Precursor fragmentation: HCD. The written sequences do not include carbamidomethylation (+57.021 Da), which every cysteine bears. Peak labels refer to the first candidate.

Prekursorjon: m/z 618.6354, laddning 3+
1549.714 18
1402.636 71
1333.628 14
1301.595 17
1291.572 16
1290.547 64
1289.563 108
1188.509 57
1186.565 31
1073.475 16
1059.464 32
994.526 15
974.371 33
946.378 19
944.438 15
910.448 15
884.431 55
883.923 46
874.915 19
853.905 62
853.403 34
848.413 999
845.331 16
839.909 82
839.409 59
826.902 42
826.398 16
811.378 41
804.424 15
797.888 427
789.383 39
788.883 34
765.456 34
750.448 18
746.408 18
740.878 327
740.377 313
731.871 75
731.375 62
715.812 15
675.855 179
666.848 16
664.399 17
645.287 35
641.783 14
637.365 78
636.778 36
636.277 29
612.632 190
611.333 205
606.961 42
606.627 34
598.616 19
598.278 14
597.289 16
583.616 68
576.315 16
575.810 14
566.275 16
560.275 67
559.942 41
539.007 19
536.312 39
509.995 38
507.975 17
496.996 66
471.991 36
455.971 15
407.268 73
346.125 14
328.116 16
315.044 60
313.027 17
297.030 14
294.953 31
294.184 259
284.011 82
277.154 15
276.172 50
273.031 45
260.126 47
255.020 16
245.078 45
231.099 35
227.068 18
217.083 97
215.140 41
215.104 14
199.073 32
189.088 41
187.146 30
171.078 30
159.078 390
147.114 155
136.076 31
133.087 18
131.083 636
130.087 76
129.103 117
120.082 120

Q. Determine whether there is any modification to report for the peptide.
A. None.

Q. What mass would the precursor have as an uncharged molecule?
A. 1852.884 Da, the result of (m/z minus 1.00728) times 3.

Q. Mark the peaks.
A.
  147.114 y1
  294.184 y2
  407.268 y3
  536.312 y4
  637.365 y5
  750.448 y6
  994.526 y8
  575.810 y9++
  611.333 y10++
  675.855 y11++
  740.377 y12++
  797.888 y13++
  848.413 y14++
  883.923 y15++
  159.078 b2
  260.126 b3
  129.103 y1-H2O
  130.087 y1-NH3
  276.172 y2-H2O
  277.154 y2-NH3
  666.848 y11-H2O++
  731.375 y12-H2O++
  731.871 y12-NH3++
  788.883 y13-H2O++
  789.383 y13-NH3++
  839.409 y14-H2O++
  839.909 y14-NH3++
  715.812 b13-NH3++
  131.083 a2
  612.632 p-H2O+++
  187.146 int(LT-CO)
  189.088 int(TD-CO)
  199.073 int(TD-H2O)
  215.140 int(LT)
  217.083 int(TD)
  227.068 int(DE-H2O)
  231.099 int(TE)
  245.078 int(DE)
  328.116 int(TDE-H2O)
  346.125 int(TDE)
  120.082 imm(F)
  576.315 y9++ M+1
  740.878 y12++ M+1
  884.431 y15++ M+1

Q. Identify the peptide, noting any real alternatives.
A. SATDEEARDELTEIFK (prob. 99%)

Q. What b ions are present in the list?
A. b2 and b3.

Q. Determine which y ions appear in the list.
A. y1, y2, y3, y4, y5, y6, y8, y9, y10, y11, y12, y13, y14 and y15.

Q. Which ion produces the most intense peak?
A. The m/z 848.413 peak is y14++, meaning the last 14 residues (TDEEARDELTEIFK), charge 2+.